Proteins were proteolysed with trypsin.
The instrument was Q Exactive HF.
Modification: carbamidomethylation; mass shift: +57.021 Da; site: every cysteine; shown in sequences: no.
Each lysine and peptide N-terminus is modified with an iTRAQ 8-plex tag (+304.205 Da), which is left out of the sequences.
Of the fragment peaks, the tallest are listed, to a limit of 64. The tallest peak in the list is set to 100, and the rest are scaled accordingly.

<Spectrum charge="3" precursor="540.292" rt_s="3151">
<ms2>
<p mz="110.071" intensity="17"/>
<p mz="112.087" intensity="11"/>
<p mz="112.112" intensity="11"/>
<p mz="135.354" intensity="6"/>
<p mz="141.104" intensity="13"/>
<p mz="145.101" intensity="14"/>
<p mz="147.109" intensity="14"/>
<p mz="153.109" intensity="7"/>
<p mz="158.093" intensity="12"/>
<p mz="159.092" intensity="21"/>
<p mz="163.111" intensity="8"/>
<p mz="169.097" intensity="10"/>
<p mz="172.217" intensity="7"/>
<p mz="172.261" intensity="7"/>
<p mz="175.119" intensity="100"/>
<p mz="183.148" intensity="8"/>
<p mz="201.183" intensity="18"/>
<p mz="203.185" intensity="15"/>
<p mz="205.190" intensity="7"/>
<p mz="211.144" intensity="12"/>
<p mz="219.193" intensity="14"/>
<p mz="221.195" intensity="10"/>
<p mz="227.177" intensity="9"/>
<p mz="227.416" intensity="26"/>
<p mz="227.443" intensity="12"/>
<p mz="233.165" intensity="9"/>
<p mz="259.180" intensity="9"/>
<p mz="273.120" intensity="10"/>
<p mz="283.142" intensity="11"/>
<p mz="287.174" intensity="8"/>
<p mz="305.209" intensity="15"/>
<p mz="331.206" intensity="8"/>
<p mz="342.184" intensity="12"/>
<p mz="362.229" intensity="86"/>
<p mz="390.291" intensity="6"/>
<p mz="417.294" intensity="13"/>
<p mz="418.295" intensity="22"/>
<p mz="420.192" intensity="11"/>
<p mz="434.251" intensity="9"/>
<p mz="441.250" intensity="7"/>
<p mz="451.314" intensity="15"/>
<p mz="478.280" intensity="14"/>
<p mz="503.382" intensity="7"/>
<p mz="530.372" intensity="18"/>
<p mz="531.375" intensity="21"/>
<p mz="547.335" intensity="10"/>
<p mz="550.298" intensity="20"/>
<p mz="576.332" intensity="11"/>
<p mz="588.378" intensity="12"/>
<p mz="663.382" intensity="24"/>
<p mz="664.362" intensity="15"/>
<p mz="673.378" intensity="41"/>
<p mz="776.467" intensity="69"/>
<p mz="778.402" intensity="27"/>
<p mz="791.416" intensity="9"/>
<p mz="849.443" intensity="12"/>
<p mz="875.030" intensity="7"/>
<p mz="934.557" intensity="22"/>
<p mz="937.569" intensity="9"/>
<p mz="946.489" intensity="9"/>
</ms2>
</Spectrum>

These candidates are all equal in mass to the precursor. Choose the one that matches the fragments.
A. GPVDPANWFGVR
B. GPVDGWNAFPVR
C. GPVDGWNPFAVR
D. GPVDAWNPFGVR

A, sequence GPVDPANWFGVR.

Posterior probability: 0.99
Fragment ions:
112.087: immonium R-NH3
158.093: y1-NH3
159.092: immonium W
175.119: y1
283.142: int PAN
331.206: y3
362.229: b1
478.280: y4
664.362: y5
673.378: b4
778.402: y6
849.443: y7
946.489: y8